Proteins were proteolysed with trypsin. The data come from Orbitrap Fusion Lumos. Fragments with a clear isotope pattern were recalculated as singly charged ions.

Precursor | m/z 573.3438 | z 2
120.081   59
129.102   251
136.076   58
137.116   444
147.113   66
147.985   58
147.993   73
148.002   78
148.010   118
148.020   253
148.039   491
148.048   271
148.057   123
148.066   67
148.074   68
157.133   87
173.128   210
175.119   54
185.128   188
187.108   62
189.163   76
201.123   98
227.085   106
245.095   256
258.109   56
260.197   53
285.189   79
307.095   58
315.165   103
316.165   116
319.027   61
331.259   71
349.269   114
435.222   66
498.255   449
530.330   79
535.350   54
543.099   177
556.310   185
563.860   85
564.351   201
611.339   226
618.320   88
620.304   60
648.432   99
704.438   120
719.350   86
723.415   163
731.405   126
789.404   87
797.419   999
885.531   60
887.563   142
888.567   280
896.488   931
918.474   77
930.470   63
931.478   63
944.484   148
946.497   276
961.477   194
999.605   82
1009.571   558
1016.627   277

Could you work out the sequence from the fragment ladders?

The precursor at m/z 573.3438, charge 2+, has a neutral mass of 1144.673 Da.

y series, C-terminal end first, starting from the mass of water plus a proton (19.018):
y1 185.128: +166.110 = R(+10.01)
y ion 498.255: +313.127 = a gap, not read here
y ion 611.339: +113.084 = L/I
y ion 797.419: +186.080 = W
y ion 896.488: +99.069 = V
y ion 1009.571: +113.083 = L/I
Intact peptide (MH+) less the final y ion: 136.11 = K(+8.01)

Start at 1.007 (a proton) and follow the b series from the N-terminus:
b ion 349.269: +348.262 = a gap, not read here
b ion 535.350: +186.081 = W
b ion 648.432: +113.082 = L/I

These singly charged ions give only part of the sequence: K[Label:13C(6)15N(2)]LVWL[313.127]R[Label:13C(6)15N(4)]. L stands for leucine or isoleucine, which have the same mass.

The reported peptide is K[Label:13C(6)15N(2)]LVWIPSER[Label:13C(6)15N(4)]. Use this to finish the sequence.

313.127 = PSE (calculated 313.127)
Its calculated mass is 1144.672 Da, and the precursor gives 1144.673.

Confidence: 99%
Marked peaks:
m/z 185.128: y1
m/z 331.259: b3-H2O
m/z 349.269: b3
m/z 498.255: y4
m/z 535.350: b4
m/z 611.339: y5
m/z 648.432: b5
m/z 797.419: y6
m/z 896.488: y7
m/z 1009.571: y8